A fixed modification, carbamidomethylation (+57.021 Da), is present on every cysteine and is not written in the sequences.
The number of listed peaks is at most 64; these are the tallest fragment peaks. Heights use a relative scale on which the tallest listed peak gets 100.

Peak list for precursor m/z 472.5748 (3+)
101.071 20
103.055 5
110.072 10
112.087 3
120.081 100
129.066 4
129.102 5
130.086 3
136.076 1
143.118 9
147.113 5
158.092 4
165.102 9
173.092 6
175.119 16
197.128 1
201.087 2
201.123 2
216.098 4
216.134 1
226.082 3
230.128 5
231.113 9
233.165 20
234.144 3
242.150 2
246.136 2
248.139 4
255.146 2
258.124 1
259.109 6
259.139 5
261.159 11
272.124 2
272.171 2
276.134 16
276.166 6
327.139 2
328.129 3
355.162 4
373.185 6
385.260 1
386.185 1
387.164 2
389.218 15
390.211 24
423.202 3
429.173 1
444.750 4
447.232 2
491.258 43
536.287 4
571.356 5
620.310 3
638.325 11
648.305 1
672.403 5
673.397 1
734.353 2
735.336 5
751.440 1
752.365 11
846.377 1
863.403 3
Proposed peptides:
#1 IFQFQNFTNTR (confidence 0.99)
Theoretical neutral mass: 1414.6993 Da; Intensity explained: 72%; Backbone bonds with an ion: 9 of 10; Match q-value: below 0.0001; Organism: Homo sapiens; Neutral mass: 1414.703 Da; Residues whose order the peaks leave open: I1-F2
Assignments: 101.071 is imm(Q), 112.087 is imm(R-NH3), 120.081 is imm(F), 158.092 is y1-NH3, 175.119 is y1, 216.098 is TN internal, 233.165 is a2, 248.139 is FQ-CO internal, 259.139 is y2-NH3, 261.159 is b2, 276.134 is FQ internal, 276.166 is y2, 373.185 is y3-NH3, 389.218 is b3, 390.211 is y3, 423.202 is FQF internal, 491.258 is y4, 536.287 is b4, 620.310 is y5-H2O, 638.325 is y5, 734.353 is y6-H2O, 735.336 is y6-NH3, 752.365 is y6, 863.403 is y7-NH3

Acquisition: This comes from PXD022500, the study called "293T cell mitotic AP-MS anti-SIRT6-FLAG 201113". Sample organism: Homo sapiens. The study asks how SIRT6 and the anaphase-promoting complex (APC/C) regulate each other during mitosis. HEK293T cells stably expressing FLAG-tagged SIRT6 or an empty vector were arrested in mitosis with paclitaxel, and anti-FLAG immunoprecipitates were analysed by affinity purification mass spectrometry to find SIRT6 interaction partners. Enzyme: trypsin. MS/MS on Q Exactive HF, fragmentation by HCD.